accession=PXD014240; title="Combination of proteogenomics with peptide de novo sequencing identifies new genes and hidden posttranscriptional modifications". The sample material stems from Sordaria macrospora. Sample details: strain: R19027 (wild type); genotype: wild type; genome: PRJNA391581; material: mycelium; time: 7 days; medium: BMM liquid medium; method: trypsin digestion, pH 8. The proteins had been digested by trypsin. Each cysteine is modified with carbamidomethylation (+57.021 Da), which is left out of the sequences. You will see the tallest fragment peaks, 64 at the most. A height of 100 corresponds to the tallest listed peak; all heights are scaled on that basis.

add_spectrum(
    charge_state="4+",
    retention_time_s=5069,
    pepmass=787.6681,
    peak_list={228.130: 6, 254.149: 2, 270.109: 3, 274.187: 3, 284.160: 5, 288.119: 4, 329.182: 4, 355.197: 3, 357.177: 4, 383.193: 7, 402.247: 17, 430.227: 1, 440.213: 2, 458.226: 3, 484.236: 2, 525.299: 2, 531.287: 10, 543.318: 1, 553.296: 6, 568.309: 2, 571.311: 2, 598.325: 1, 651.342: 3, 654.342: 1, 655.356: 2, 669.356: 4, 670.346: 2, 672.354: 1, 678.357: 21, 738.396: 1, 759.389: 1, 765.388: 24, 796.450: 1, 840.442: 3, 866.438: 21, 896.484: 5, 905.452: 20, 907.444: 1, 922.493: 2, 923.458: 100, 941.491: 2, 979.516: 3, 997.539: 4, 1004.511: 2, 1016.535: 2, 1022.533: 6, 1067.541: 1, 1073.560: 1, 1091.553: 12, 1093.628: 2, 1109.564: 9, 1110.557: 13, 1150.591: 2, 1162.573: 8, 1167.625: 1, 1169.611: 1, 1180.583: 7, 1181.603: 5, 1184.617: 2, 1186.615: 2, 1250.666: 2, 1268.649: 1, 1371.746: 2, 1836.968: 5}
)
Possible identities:
1. GIGETITSVTGGLGKPVGETIASVGTSFEGAVR (prob. 99%)
Mods: none
Monoisotopic mass: 3146.6459 Da
Bond coverage: 21 of 32
Protein's organism: Sordaria macrospora
Measured neutral mass: 3146.643 Da
Order not shown by the fragments: G1-G3, V9-G11, G14-K15, V17-I21, G30-A31, V32-R33
Assignments: 228.130 (b3), 254.149 (int(PVG)), 270.109 (int(GET-H2O)), 274.187 (y2), 288.119 (int(GET)), 329.182 (a4), 357.177 (b4), 383.193 (y7++), 402.247 (y4), 430.227 (a5), 440.213 (b5-H2O), 458.226 (b5), 531.287 (y5), 543.318 (a6), 553.296 (b6-H2O), 571.311 (b6), 654.342 (b7-H2O), 672.354 (b7), 678.357 (y6), 759.389 (b8), 765.388 (y7), 840.442 (y17++), 866.438 (y8), 905.452 (y9-H2O), 923.458 (y9), 941.491 (b10-H2O), 1004.511 (y10-H2O), 1016.535 (b11), 1022.533 (y10), 1073.560 (b12), 1091.553 (y11-H2O), 1109.564 (y11), 1162.573 (y12-H2O), 1180.583 (y12), 1186.615 (b13), 1371.746 (b15), 1836.968 (b20-H2O)